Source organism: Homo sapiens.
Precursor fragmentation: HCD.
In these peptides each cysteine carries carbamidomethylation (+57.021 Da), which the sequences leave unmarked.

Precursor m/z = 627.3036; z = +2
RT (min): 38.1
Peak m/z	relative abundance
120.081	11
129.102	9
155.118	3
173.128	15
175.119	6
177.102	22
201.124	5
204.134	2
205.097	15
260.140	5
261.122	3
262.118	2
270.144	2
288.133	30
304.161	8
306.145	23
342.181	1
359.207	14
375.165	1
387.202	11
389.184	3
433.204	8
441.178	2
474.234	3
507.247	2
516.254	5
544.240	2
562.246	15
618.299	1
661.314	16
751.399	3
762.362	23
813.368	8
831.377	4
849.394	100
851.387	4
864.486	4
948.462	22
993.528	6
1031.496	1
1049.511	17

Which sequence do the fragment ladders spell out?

The 2+ precursor ion, m/z 627.3036, has neutral mass 1252.593 Da.

y fragments, read from the C-terminus, starting with one water and one proton (19.018):
y1 175.119: +156.101 = R
y2 304.161: +129.042 = E
y3 433.204: +129.043 = E
y4 562.246: +129.042 = E
y5 661.314: +99.068 = V
y6 762.362: +101.048 = T
y7 849.394: +87.032 = S
y8 948.462: +99.068 = V
y9 1049.511: +101.049 = T
Subtracting the last y ion from MH+: 204.09 = a gap consistent with F + G

b ladder (N-terminus first), start = proton (1.007):
b2 205.097: +204.090 = a gap consistent with F + G
b3 306.145: +101.048 = T

What the steps support is (204.090 Da)TVSTVEEER; they leave the rest open.

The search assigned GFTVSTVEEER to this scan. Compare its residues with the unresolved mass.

GF weighs 204.090, for the gap of 204.090.
Peptide mass: 1252.594 Da (calculated).

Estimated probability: 99%
Matched peaks: y1 at 175.119; y2 at 304.161; y3 at 433.204; y4 at 562.246; y5 at 661.314; y6 at 762.362; y7 at 849.394; y8 at 948.462; y9 at 1049.511; b2 at 205.097; b3 at 306.145; y4-H2O at 544.240; y7-H2O at 831.377; y9-H2O at 1031.496; y9-H2O(2+) at 516.254; b3-H2O at 288.133; b4-H2O at 387.202; b5-H2O at 474.234; a2 at 177.102; prec-H2O(2+) at 618.299; TV-CO internal at 173.128; TV internal at 201.124; Imm-F at 120.081